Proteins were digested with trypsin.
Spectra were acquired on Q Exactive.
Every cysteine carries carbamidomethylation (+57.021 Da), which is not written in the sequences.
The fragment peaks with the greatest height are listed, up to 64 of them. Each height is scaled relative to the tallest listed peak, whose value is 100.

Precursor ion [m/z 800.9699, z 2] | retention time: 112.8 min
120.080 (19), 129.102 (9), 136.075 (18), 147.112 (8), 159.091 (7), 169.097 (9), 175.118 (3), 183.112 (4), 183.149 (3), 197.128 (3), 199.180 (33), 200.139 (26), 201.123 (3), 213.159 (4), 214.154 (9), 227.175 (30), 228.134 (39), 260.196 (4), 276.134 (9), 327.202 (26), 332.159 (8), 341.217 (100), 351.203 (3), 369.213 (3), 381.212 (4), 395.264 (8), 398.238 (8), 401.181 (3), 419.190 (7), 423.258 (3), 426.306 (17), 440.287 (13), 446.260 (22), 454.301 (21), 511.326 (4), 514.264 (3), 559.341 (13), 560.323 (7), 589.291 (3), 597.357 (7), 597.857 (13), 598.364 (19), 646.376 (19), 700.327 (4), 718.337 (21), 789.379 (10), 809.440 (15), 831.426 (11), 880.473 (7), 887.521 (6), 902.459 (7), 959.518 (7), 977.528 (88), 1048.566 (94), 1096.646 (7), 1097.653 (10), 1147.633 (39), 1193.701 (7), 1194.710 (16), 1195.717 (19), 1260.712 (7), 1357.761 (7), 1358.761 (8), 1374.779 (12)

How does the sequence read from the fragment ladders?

Precursor m/z 800.9699 at 2+ works out to 1599.925 Da neutral mass.

y ions read from the C-terminal end; the starting point is water plus a proton (19.018):
y1 147.112: +128.094 = K
y2 260.196: +113.084 = L/I
y(n) 446.260: +186.064 = tentatively W, or A + D, or E + G, order unknown
y(n) 559.341: +113.081 = L/I
y(n) 646.376: +87.035 = S
y(n) 809.440: +163.064 = Y
y(n) 880.473: +71.033 = A
y(n) 977.528: +97.055 = P
y(n) 1048.566: +71.038 = A
y(n) 1147.633: +99.067 = V
y(n) 1260.712: +113.079 = L/I
Remaining mass between the last y ion and MH+: 340.22 = a gap of unknown composition

We read the b series from the N-terminus, starting from a proton (1.007):
b2 227.175: +226.168 = perhaps L/I + L/I
b3 341.217: +114.042 = N
b4 454.301: +113.084 = L/I

Sequence with mass gaps: <226.168>NLVAPAYSL<186.064>LK. L is written for L/I.

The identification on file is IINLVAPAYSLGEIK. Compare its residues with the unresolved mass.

II weighs 226.168, for the gap of 226.168.
GE weighs 186.064, for the gap of 186.064.
Whole peptide: calculated 1599.924 Da, measured 1599.925.

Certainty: very strong, 99%
Peak labels: 147.112: y1; 260.196: y2; 446.260: y4; 559.341: y5; 646.376: y6; 809.440: y7; 880.473: y8; 977.528: y9; 1048.566: y10; 1147.633: y11; 1260.712: y12; 227.175: b2; 341.217: b3; 454.301: b4; 129.102: y1-H2O; 959.518: y9-H2O; 199.180: a2; 426.306: a4; 169.097: internal AP; 183.112: internal SL-H2O; 200.139: internal IN-CO; 201.123: internal SL; 213.159: internal LV; 228.134: internal IN; 327.202: internal NLV; 332.159: internal PAY; 398.238: internal NLVA; 419.190: internal PAYS; 440.287: internal INLV; 136.075: immonium Y